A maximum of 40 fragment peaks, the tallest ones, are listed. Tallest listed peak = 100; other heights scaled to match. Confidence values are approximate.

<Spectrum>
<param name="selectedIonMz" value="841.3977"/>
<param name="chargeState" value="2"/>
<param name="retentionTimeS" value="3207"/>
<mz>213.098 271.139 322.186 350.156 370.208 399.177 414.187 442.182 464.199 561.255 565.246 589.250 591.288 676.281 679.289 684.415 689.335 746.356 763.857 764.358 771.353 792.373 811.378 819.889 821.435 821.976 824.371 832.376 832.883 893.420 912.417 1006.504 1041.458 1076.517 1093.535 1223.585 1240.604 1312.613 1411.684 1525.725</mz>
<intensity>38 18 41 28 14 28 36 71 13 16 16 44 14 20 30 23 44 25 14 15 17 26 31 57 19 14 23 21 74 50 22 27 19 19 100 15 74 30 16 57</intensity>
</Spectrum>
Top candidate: (+43.01)-FNHFSLTLNTNHGH - near certain
Molecular formula: C74H104N24O22
Explained intensity: 67%
Backbone bonds with an ion: 13 of 13
Organism: Homo sapiens
Ions assigned: y10 at 1093.535, precursor-17^2 at 832.883, y11 at 1240.604, b3 at 442.182, y8 at 893.420, b4 at 589.250, y12^2 at 689.335, y2 at 213.098, a3 at 414.187, y6 at 679.289, internal-NHF at 399.177, y3 at 350.156, y9 at 1006.504, y7 at 792.373, y13^2 at 746.356, b5 at 676.281, y10-17 at 1076.517, b6-18 at 771.353, y5 at 565.246, a4 at 561.255, y11-17 at 1223.585, b13^2 isotope at 764.358, b13^2 at 763.857, y4 at 464.199

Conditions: Taxon: Homo sapiens. Experimental condition: strain: BT-474; material: cultured breast cancer cells; extract: full proteome, hydrophilic strong anion exchange fractionation; fraction: 9. Peptides were fragmented with HCD.